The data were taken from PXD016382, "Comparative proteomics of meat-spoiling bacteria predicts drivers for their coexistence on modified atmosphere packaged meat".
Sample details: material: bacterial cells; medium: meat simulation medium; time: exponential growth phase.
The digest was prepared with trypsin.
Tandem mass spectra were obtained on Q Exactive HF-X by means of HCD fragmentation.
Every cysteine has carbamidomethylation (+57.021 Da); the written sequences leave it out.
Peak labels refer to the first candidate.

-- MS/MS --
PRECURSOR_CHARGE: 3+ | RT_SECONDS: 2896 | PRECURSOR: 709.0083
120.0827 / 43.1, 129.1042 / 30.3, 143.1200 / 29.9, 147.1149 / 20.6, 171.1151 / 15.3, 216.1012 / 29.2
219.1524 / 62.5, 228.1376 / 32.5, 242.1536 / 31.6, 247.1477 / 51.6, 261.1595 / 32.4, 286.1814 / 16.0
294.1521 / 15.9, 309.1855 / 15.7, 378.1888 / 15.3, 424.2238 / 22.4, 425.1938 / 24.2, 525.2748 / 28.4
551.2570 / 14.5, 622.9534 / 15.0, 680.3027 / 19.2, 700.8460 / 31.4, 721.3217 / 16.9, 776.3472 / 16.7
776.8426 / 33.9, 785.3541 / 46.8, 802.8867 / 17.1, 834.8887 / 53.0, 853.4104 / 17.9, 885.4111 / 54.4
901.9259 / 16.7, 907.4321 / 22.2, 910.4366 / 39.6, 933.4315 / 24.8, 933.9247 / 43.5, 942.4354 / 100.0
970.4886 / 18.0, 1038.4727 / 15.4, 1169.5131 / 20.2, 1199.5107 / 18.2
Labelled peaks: y1-H2O = 129.1042, int. GI-CO = 143.1200, y1 = 147.1149, int. GI = 171.1151, int. NT = 216.1012, int. IN = 228.1376, b3 = 242.1536, y2 = 294.1521, y3 = 425.1938, y12^2 = 721.3217, y13-H2O^2 = 776.3472, y13-NH3^2 = 776.8426, y13^2 = 785.3541, y14-CH4SO^2 = 802.8867, y14^2 = 834.8887, y15-CH4SO^2 = 853.4104, y15^2 = 885.4111, b17-H2O^2 = 907.4321, y16-CH4SO^2 = 910.4366, y16-H2O^2 = 933.4315, y16-NH3^2 = 933.9247, y16^2 = 942.4354, y10 = 1199.5107
Sequences that fit:
1. AGINTVQELADKSEEDMM[Oxidation]K, probability 90%
2. AGINTVQELADKSEEDM[Oxidation]MK, probability 5%
Modifications: oxidation on M18
Theoretical neutral mass: 2123.9715 Da
Cleavages seen: 9 of 18
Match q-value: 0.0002
Apparently also in the isolation window: FVMMNIEGM[Oxidation]EAK, 2+, precursor 708.33. Ions: b2 = 247.1477, b3 = 378.1888, y5 = 551.2570, y6 = 680.3027, y9 = 1038.4727, y10 = 1169.5131